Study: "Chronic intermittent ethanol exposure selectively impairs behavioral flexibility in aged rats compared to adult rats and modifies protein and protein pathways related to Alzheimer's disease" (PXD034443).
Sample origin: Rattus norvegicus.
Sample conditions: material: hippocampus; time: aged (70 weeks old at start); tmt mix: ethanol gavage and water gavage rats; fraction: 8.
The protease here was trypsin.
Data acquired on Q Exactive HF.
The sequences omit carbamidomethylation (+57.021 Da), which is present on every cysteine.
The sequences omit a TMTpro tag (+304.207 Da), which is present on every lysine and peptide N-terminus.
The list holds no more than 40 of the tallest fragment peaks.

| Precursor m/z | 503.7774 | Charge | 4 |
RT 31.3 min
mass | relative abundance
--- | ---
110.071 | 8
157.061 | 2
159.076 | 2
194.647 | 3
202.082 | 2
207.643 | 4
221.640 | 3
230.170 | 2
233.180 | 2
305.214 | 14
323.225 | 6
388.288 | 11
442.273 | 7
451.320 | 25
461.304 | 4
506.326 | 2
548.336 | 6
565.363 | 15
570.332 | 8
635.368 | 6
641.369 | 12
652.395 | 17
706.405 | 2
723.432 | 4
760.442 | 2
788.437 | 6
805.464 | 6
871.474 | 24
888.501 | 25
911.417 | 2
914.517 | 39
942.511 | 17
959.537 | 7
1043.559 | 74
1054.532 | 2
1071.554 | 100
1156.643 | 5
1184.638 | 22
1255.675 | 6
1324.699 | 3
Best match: HQAFM[Oxidation]AELAQNK
Estimated probability: 99%
Chemical formula: C76[13C]14H144N20[15N]4O25S | Intensity explained: 54% | Order taken from the database: M5-Q10
Ions assigned: 110.07 is imm H; 221.64 is b1^2; 305.21 is whole tag; 442.27 is b1; 451.32 is y1; 548.34 is y2-NH3; 565.36 is y2; 570.33 is b2; 641.37 is b3; 760.44 is a4; 788.44 is b4; 871.47 is b5-CH4SO; 942.51 is b6-CH4SO; 1071.55 is b7-CH4SO; 1184.64 is b8-CH4SO; 1255.68 is b9-CH4SO